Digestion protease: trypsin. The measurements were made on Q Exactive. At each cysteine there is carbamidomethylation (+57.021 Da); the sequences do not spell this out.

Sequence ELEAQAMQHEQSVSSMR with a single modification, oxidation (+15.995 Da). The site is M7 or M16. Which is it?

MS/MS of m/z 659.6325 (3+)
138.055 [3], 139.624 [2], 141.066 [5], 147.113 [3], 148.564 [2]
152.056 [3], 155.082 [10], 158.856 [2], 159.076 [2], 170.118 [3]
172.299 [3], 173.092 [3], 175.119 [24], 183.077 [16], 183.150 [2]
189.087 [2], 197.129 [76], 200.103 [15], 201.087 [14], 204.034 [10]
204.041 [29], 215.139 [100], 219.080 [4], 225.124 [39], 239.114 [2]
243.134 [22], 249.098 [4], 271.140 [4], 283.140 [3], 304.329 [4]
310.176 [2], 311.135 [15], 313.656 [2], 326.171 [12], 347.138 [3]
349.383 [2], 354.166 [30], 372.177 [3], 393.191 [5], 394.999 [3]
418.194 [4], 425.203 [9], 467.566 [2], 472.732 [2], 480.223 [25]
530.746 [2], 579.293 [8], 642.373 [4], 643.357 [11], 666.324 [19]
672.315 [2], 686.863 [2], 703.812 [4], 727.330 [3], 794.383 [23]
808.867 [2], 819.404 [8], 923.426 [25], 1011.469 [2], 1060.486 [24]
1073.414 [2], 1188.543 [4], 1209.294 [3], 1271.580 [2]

Take y4 at 480.223, y8 at 923.426 and y9 at 1060.486: this evidence fits M7 and not M16. The modified residue is M7: ELEAQAM[Oxidation]QHEQSVSSMR.

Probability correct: 0.99
Peak assignments: y1 175.119, y3 393.191, y4 480.223, y5 579.293, y6 666.324, y7 794.383, y8 923.426, y9 1060.486, y9(2+) 530.746, y10 1188.543, y12(2+) 703.812, b2 243.134, b3 372.177, y11-CH4SO 1271.580, b2-H2O 225.124, b3-H2O 354.166, b4-H2O 425.203, a2 215.139, EA-CO internal 173.092, EA-H2O internal 183.077, AQ internal 200.103, EA internal 201.087, AM[Oxidation] internal 219.080, AQA internal 271.140, QAM[Oxidation] internal 347.138